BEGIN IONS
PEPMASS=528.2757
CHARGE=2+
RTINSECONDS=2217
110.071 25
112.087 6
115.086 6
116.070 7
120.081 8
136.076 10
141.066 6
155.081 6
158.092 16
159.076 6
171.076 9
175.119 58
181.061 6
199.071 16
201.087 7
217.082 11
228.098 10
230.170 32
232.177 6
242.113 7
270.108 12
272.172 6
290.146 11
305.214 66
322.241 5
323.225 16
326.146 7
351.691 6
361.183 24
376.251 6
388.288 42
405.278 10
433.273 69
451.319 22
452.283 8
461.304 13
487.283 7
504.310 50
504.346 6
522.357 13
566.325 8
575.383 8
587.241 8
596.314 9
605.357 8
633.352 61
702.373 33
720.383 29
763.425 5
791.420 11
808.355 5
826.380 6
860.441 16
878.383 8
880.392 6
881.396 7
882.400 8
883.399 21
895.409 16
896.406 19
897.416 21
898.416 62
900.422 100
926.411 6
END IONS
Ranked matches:
1. (tmtpro)-GADFGER | 65%
2. something unlisted | 35%
Labelled peaks: 433.27 -> b2; 305.21 -> intact tag; 175.12 -> y1; 361.18 -> y3; 158.09 -> y1-NH3; 405.28 -> a2; 120.08 -> F immonium; 112.09 -> R-NH3 immonium

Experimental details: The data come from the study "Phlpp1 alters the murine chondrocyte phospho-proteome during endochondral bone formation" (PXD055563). Sample source (organism): Mus musculus. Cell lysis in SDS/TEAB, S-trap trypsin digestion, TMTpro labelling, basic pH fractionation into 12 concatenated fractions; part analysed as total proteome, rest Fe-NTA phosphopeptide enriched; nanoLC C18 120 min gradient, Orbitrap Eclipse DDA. The sample: material: chondrocytes; extract: total protein (unenriched); fraction: 06. The peptides result from digestion with trypsin.